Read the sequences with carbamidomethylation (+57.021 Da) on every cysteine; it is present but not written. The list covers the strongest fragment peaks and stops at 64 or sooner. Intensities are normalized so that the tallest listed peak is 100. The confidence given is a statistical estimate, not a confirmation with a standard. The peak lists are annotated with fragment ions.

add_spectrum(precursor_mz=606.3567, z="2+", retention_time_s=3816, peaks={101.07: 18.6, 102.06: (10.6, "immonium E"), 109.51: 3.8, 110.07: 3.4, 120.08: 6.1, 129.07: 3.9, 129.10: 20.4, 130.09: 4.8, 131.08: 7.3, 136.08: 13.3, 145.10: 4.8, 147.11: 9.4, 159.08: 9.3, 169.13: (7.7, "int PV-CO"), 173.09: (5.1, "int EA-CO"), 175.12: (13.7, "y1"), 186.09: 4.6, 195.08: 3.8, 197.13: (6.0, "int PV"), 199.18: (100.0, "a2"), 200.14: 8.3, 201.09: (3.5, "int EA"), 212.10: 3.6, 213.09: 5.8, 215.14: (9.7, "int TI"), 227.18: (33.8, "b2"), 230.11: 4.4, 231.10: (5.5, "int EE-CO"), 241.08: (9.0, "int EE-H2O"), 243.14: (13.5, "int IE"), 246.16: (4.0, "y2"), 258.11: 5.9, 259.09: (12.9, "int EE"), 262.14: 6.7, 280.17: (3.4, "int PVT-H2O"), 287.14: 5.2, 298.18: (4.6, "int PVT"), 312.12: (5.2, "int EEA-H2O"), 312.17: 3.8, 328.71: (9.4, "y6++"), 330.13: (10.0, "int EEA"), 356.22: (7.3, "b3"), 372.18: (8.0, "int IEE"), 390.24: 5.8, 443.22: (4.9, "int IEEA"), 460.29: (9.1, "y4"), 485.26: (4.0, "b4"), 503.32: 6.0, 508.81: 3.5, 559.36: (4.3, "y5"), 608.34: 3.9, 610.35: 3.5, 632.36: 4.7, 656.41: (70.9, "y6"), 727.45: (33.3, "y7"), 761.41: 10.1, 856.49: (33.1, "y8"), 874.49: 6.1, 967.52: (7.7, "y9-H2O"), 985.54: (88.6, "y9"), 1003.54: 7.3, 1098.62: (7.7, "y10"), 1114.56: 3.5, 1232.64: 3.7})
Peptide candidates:
1. IIEEAPVTIAR (confidence 99%)
Chemical formula: C54H94N14O17; Precursor mass error: +5.5 ppm; Explained intensity: 72%; Backbone bonds with an ion: 9 of 10; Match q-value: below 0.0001; Protein's organism: Candida albicans; Precursor neutral mass: 1210.699 Da; Stretches of unproven order: T8-I9

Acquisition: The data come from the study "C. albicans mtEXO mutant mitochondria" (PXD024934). Species: Candida albicans. Sample details: material: isolated mitochondria; extract: FASP trypsin digest. Enzyme used for proteolysis: trypsin. Instrument used: LTQ Orbitrap Elite. Fragmentation used: HCD.